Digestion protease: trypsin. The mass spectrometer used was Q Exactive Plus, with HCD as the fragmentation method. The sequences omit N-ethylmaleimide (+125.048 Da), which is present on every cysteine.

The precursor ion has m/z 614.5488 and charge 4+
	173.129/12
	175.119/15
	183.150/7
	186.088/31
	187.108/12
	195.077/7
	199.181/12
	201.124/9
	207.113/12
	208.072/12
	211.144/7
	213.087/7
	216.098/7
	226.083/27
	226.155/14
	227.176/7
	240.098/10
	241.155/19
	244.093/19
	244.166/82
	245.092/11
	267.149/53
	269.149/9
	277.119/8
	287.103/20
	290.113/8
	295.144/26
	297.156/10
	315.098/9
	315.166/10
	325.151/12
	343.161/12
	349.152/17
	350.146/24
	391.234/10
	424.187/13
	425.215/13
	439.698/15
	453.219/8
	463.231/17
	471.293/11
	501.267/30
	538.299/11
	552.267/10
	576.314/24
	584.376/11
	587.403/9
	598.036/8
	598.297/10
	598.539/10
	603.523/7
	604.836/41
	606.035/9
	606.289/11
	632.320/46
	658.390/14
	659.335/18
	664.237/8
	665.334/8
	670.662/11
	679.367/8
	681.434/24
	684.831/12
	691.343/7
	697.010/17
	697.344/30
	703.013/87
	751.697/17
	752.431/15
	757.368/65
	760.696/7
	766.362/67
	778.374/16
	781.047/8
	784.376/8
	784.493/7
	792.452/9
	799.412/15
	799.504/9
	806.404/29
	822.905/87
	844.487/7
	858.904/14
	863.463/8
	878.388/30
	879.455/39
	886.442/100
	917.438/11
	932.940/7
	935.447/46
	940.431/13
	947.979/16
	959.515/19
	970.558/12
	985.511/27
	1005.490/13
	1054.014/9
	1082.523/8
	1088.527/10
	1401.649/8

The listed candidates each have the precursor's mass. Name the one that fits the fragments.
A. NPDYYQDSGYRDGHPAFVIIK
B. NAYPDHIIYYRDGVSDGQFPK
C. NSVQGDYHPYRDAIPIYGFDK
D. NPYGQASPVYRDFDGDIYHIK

B - NAYPDHIIYYRDGVSDGQFPK. Matched b and y ion counts: 1 for A, 20 for B, 1 for C and 1 for D.

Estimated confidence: 99%
Peak labels: 186.088 b2 | 226.155 y2-H2O | 244.166 y2 | 349.152 b3 | 350.146 PDH internal | 391.234 y3 | 463.231 PDHI internal | 576.314 y5 | 632.320 y16^3 | 670.662 y17^3 | 684.831 y12^2 | 691.343 y6 | 703.013 y18^3 | 757.368 y19^3 | 766.362 y13^2 | 778.374 y7 | 781.047 y20^3 | 822.905 y14^2 | 879.455 y15^2 | 917.438 y9-NH3 | 940.431 b16^2 | 947.979 y16^2 | 1005.490 y17^2 | 1054.014 y18^2